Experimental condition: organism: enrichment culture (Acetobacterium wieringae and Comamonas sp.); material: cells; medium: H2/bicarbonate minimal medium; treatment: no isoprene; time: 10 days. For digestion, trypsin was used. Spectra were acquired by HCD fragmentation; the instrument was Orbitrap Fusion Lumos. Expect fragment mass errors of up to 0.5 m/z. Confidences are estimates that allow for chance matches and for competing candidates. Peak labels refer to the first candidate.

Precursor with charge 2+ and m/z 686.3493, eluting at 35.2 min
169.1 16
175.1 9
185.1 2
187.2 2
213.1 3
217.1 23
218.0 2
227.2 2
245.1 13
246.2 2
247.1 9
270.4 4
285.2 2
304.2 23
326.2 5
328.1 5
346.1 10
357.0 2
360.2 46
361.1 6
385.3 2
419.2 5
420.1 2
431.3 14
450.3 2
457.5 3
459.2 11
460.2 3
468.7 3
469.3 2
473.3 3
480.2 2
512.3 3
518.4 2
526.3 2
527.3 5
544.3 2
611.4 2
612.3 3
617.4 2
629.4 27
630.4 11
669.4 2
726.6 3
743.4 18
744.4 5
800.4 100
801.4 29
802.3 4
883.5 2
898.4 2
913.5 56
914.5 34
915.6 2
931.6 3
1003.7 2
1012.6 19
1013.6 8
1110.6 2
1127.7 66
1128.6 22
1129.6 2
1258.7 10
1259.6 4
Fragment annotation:
175.1: y(1)
304.2: y(2)
419.2: y(3)
800.4: y(7)
913.5: y(8)
1012.6: y(9)
1127.7: y(10)
1258.7: y(11)
245.1: b(2)
360.2: b(3)
459.2: b(4)
227.2: b(2)-H2O
217.1: a(2)
431.3: a(4)
544.3: a(5)
629.4: y(5) or b(6)
743.4: y(6) or b(7)
361.1: b(3) 13C
420.1: y(3) 13C
460.2: b(4) 13C
801.4: y(7) 13C
914.5: y(8) 13C
1013.6: y(9) 13C
1128.6: y(10) 13C
1259.6: y(11) 13C
Peptide: IMDVLGNPIDER, high, 99%
PTMs: none
Error: -1.7 ppm
Share of listed intensity explained: 80%
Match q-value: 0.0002